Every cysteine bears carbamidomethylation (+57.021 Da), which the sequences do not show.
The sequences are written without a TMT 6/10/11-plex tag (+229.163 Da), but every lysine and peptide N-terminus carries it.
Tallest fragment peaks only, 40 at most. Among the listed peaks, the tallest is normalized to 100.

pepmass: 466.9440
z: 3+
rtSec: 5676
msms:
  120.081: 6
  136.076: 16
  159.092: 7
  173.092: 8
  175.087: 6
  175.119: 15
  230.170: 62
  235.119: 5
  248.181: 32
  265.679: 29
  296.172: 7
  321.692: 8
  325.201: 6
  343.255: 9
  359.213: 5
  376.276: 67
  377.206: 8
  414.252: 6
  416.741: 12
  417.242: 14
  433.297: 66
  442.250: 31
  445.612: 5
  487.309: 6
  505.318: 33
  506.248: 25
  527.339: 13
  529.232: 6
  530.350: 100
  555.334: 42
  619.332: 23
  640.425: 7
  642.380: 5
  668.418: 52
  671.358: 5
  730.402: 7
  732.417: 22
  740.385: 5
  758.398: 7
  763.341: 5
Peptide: M[Oxidation]EILHPGK
Estimated confidence: very strong, 99%
Runners-up: nothing close
Chemical formula: C57[13C]8H109N13[15N]2O16S
Theoretical neutral mass: 1397.8107 Da
Error: -0.3 ppm
Cleavages seen: 7 of 7
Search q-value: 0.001
Source protein: Complement component C6 (C6, P13671)
Residues: 924-931
Measured neutral mass: 1397.810 Da
Ions assigned: 230.170 intact tag, 235.119 int(HP), 265.679 y3++, 376.276 y1, 377.206 b1, 433.297 y2, 442.250 b2-CH4SO, 445.612 parent-CH4SO+++, 506.248 b2, 530.350 y3, 555.334 b3-CH4SO, 619.332 b3, 668.418 b4-CH4SO, 732.417 b4

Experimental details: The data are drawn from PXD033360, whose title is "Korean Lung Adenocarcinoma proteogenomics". The specimen is from Homo sapiens. Conditions of this sample: material: lung tissue; clinical group: never-smoker lung adenocarcinoma without EGFR or ALK alteration; extract: tryptic peptides, high-pH reversed-phase fraction, global proteome; fraction: 10. Protease for the digest: trypsin. Instrument and fragmentation method: Q Exactive, HCD.